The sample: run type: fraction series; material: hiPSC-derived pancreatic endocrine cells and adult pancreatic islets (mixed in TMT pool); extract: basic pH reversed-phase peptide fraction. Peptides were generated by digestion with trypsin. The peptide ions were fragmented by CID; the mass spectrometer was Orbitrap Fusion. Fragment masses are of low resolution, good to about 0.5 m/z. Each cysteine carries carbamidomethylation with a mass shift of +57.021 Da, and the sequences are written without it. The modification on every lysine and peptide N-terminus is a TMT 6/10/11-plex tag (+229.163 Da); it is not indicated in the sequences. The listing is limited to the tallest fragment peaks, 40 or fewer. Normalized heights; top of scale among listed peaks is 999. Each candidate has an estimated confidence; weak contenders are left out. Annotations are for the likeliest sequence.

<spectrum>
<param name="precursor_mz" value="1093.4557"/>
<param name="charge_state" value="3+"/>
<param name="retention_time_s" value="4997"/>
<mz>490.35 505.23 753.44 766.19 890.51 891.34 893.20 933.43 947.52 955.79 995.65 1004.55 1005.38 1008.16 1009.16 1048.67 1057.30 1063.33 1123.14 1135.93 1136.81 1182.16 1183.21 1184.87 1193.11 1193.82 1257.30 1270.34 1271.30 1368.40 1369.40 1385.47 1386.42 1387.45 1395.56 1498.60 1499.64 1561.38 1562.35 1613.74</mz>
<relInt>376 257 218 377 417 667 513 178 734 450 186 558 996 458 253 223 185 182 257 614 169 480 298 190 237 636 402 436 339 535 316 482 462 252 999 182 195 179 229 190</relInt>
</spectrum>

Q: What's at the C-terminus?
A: Lysine, i.e. K.

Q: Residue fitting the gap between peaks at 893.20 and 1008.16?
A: That is a gap of 114.96, so it matches aspartate (D) (residue mass 115.03).

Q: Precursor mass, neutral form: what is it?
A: 3277.345 Da, which is the difference m/z − 1.00728 multiplied by 3.

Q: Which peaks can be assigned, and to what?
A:
ion	m/z
y2	490.35
y5	893.20
y6	1008.16
y7	1123.14
y8	1270.34
y9	1385.47
y10	1498.60
y11	1613.74
y13++	955.79
y15++	1048.67
y19++	1257.30
b2	505.23
b4	766.19
b8	1182.16
b10	1368.40
b11++	753.44
b13++	891.34
b14++	947.52
b15++	1005.38
b17++	1135.93
b18++	1193.82
b15-H2O++	995.65
b18-H2O++ or b18-NH3++	1184.87
y6 iso1	1009.16
b8 iso1	1183.21
y8 iso1	1271.30
b10 iso1	1369.40
y9 iso1	1386.42
y10 iso1	1499.64

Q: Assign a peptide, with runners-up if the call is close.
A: CDCTPGYVGEHCDIDFDDCQDNK (confident)

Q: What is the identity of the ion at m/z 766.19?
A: The peak at m/z 766.19 comes from b4, that is, the first 4 residues (CDCT), charge 1+.

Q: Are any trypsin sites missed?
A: No, none.

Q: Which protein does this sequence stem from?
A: Slit homolog 2 protein (SLIT2, O94813), residues 1062 to 1084.

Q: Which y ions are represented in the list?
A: y2, y5, y6, y7, y8, y9, y10, y11, y13, y15 and y19.